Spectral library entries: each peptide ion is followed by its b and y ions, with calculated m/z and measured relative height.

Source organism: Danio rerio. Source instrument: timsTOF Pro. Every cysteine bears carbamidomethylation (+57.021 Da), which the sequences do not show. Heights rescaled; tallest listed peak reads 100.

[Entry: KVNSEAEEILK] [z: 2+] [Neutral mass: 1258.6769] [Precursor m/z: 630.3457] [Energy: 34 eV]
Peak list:
260.197;94[y2] 342.214;24[b3] 373.281;57[y3] 502.324;79[y4] 558.288;42[b5]
629.325;30[b6] 631.366;10[y5] 702.403;37[y6] 758.368;84[b7] 831.446;56[y7]
887.411;73[b8] 918.478;22[y8] 1000.495;63[b9] 1032.521;100[y9] 1113.579;71[b10]
1131.589;67[y10]

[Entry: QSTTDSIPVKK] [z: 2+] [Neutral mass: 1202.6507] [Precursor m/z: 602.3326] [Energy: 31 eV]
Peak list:
275.208;59[y2] 317.146;13[b3] 374.276;16[y3] 418.193;53[b4] 471.329;100[y4]
533.220;56[b5] 584.413;13[y5] 620.252;46[b6] 671.445;66[y6] 733.336;57[b7]
786.472;99[y7] 887.520;97[y8] 988.567;13[y9] 1075.599;13[y10]

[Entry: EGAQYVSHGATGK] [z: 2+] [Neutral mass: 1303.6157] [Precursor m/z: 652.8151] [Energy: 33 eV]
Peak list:
258.108;10[b3] 305.182;23[y3] 376.219;22[y4] 386.167;18[b4] 433.241;43[y5]
549.230;11[b5] 570.299;36[y6] 648.299;15[b6] 657.331;100[y7] 735.331;6[b7]
756.400;76[y8] 872.390;13[b8] 919.463;30[y9] 929.411;12[b9] 1000.448;12[b10]
1047.522;15[y10] 1101.496;7[b11] 1118.559;3[y11] 1158.517;8[b12]

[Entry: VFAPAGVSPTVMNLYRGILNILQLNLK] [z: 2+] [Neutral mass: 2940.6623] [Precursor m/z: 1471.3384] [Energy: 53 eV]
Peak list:
487.324;97[y4] 615.382;62[y5] 642.361;100[b7] 729.393;26[b8] 955.594;59[y8]
1068.678;32[y9]

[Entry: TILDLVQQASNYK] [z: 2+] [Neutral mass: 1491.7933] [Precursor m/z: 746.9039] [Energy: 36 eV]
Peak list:
215.139;14[b2] 310.176;28[y2] 328.223;100[b3] 424.219;75[y3] 443.250;66[b4]
511.251;73[y4] 556.334;73[b5] 582.288;56[y5] 655.403;16[b6] 710.347;59[y6]
783.461;98[b7] 838.405;89[y7] 911.520;16[b8] 937.474;66[y8] 982.557;62[b9]
1050.558;47[y9] 1069.589;36[b10] 1165.585;92[y10] 1183.632;16[b11] 1278.669;31[y11]